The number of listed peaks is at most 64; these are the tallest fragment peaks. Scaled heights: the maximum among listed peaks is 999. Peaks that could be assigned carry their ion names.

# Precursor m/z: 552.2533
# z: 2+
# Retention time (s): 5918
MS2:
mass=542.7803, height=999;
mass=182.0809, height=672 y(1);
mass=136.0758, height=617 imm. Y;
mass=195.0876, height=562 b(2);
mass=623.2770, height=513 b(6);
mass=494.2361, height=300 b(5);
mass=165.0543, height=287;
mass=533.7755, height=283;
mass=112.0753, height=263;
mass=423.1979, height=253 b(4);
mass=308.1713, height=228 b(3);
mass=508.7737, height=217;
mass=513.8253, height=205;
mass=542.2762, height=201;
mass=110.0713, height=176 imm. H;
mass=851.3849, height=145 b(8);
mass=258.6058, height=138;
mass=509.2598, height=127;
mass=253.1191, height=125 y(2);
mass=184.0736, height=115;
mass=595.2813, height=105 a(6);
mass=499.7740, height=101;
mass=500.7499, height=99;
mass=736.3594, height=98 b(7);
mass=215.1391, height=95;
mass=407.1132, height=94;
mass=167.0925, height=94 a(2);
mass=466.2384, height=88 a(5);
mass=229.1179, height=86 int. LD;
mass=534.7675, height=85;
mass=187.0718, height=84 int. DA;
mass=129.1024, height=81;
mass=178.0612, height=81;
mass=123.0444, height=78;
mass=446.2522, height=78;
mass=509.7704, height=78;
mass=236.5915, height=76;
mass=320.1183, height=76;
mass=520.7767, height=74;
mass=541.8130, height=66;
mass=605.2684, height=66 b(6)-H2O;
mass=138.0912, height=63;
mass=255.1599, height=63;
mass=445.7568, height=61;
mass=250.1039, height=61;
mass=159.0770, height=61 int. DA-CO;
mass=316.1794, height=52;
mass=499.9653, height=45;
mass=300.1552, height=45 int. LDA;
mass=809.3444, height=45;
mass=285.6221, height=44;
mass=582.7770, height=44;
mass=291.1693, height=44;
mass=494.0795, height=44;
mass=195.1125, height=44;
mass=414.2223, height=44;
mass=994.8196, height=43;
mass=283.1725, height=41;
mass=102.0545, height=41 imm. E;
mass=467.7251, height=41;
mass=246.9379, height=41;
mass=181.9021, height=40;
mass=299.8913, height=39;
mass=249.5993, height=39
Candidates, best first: {"GHLDAELDAY": 0.99}
Elemental formula: C48H70N12O18; Calculated monoisotopic mass: 1102.4931 Da; Precursor mass error: -1.0 ppm; Bonds covered: 8 of 9; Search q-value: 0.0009; Taxon: Homo sapiens

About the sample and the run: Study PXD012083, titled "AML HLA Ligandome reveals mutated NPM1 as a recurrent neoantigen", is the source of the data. organism=Homo sapiens. Conditions of this sample: material: peripheral blood mononuclear cells; clinical group: acute myeloid leukemia; extract: HLA-bound peptides (immunoprecipitation). Enzyme: none (no digestion step). Method used for fragmentation: HCD.